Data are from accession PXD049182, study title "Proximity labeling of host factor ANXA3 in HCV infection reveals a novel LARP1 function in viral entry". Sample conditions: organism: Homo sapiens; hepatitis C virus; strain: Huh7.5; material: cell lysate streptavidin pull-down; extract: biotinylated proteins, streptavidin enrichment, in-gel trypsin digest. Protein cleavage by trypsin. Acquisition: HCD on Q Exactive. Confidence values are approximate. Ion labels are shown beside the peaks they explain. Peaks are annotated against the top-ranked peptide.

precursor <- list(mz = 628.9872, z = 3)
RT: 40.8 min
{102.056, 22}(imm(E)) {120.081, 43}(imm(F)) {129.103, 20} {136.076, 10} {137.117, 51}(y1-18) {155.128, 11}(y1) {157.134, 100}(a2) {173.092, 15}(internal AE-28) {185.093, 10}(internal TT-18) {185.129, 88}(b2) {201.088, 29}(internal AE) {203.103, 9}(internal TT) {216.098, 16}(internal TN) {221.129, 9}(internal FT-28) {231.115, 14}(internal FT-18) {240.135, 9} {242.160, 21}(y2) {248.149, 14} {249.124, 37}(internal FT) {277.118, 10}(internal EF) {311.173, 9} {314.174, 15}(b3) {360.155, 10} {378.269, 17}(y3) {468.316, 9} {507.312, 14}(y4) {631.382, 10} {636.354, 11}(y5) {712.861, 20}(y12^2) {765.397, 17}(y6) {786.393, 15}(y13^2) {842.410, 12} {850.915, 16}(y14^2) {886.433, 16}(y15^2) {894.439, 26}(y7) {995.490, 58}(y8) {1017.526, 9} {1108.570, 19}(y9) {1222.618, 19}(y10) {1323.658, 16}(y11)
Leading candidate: IAEFTTNLTEEEEK(+8)SK(+8), probability 99%
Molecular formula: C68[13C]12H129N15[15N]4O32; Mass error: +3.3 ppm; Bond coverage: 15 of 15; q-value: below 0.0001; From protein: Myosin-9 (MYH9, P35579); Measured neutral mass: 1883.940 Da; Residues whose order the peaks leave open: none